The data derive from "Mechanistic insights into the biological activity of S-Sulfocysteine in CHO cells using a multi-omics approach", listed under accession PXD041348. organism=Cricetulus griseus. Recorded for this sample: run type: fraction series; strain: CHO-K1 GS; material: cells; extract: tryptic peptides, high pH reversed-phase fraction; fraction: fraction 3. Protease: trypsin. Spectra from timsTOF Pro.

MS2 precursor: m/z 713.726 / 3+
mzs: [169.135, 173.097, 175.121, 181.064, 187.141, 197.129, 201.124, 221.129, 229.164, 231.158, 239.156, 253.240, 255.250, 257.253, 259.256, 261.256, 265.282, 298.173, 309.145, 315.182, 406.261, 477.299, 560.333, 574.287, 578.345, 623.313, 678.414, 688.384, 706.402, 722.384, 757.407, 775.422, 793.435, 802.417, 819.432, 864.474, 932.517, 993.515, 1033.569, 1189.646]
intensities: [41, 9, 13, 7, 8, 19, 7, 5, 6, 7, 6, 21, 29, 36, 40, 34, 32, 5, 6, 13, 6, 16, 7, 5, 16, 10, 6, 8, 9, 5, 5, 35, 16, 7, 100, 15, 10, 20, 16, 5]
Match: (+304.21)-TATQSAEITIPVTFEAR
Confidence: high
Not ruled out: nothing close
Modified residues: a TMTpro tag on the N-terminus
Chemical formula: C88[13C]7H156N22[15N]2O31
Intensity explained: 59%
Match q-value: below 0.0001
Observed mass: 2138.156 Da
Order not shown by the fragments: T13-A16
Fragment assignments: 169.14 [internal PV-CO], 175.12 [y1], 197.13 [internal PV], 201.12 [internal VT], 298.17 [internal PVT], 406.26 [b1], 477.30 [b2], 560.33 [b3-H2O], 574.29 [internal PVTFE], 578.35 [b3], 623.31 [y5], 688.38 [b4-H2O], 706.40 [b4], 722.38 [y6], 775.42 [b5-H2O], 793.44 [b5], 802.42 [y7-NH3], 819.43 [y7], 864.47 [b6], 932.52 [y8], 993.52 [b7], 1033.57 [y9], 1189.65 [b9-H2O]